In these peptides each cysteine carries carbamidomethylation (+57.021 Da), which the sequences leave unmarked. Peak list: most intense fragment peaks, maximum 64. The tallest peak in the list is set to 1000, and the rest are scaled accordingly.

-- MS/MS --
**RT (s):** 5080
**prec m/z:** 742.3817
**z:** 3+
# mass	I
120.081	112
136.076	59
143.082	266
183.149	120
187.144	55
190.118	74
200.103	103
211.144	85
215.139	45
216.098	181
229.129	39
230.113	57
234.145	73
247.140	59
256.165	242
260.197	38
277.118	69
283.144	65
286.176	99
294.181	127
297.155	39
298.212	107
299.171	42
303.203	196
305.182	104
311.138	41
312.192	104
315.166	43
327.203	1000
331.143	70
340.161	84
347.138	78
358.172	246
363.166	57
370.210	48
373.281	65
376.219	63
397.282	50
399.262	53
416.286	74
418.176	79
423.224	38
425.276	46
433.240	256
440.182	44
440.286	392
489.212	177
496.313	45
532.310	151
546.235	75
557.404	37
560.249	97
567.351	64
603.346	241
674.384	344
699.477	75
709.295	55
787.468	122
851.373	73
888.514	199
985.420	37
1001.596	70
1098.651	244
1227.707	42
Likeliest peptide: [Carbamyl]-VSQMAQYFEPLTLAAVGAASK
Confidence: firm
Explained intensity: 66%
Annotation:
- Imm-F, 120.081
- Imm-Y, 136.076
- b1, 143.082
- internal PL-CO, 183.149
- internal LT-CO, 187.144
- internal AQ, 200.103
- internal PL, 211.144
- internal LT, 215.139
- internal SQ, 216.098
- b2, 230.113
- y2, 234.145
- internal LAA, 256.165
- internal FE, 277.118
- internal YF-CO, 283.144
- internal TLA, 286.176
- internal PLT-H2O, 294.181
- internal AAVG, 299.171
- y3, 305.182
- internal YF, 311.138
- internal PLT, 312.192
- internal QMA, 331.143
- b3-H2O, 340.161
- internal SQM, 347.138
- b3, 358.172
- internal AQY, 363.166
- y4, 376.219
- internal LTLA, 399.262
- internal SQMA, 418.176
- internal PLTL, 425.276
- y5, 433.240
- internal YFE, 440.182
- b4, 489.212
- internal PLTLA, 496.313
- y6, 532.310
- b5, 560.249
- internal PLTLAA, 567.351
- y7, 603.346
- y8, 674.384
- y9, 787.468
- b7, 851.373
- y10, 888.514
- y11, 1001.596
- y12, 1098.651

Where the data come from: Species: Homo sapiens. The sample: clinical group: histologically normal; time: adult; material: monocytes; extract: basic reversed-phase peptide fractionation; method: basic reversed-phase fractionation, LTQ Orbitrap Elite; fraction: 05. The proteins were cleaved with trypsin. Tandem mass spectra were obtained by HCD.